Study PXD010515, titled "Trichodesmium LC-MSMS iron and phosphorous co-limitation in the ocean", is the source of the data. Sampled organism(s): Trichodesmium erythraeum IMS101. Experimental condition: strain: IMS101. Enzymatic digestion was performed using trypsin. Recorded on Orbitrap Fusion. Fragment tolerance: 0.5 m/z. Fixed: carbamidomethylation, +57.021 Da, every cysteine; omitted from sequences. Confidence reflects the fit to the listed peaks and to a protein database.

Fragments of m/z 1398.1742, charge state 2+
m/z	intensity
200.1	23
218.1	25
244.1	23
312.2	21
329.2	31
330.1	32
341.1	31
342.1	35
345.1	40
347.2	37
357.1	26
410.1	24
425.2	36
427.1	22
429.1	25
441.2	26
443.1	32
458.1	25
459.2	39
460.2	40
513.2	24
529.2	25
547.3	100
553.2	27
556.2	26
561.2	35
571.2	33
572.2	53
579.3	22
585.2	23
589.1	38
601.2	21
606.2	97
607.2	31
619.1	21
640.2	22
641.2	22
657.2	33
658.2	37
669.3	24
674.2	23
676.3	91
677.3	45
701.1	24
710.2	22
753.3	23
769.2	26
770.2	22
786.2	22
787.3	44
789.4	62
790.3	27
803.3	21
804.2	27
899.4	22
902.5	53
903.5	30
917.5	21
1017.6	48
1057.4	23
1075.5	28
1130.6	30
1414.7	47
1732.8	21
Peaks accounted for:
mz,ion
218.1,y2
347.2,y3
460.2,y4
547.3,y5
676.3,y6
789.4,y7
902.5,y8
1017.6,y9
1130.6,y10
1414.7,y13
787.3,y15++
1732.8,y16
606.2,b5
200.1,y2-H2O
329.2,y3-H2O
330.1,y3-NH3
345.1,b3-H2O
459.2,b4-H2O
803.3,b7-H2O
804.2,b7-NH3
917.5,b8-NH3
607.2,b5 M+1
677.3,y6 M+1
790.3,y7 M+1
903.5,y8 M+1
Plausible peptides:
  FTNNESQIECSAGNILDLIESLEAK 0.99
PTMs: only the fixed ones
Formula: C118H191N31O45S
Calculated monoisotopic mass: 2794.3331 Da
Precursor mass error: +0.3 ppm
Matched intensity: 50%
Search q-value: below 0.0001
Residues the ladder does not order: F1-E5, S6-E9, S11-A12, G13-I15, A24-K25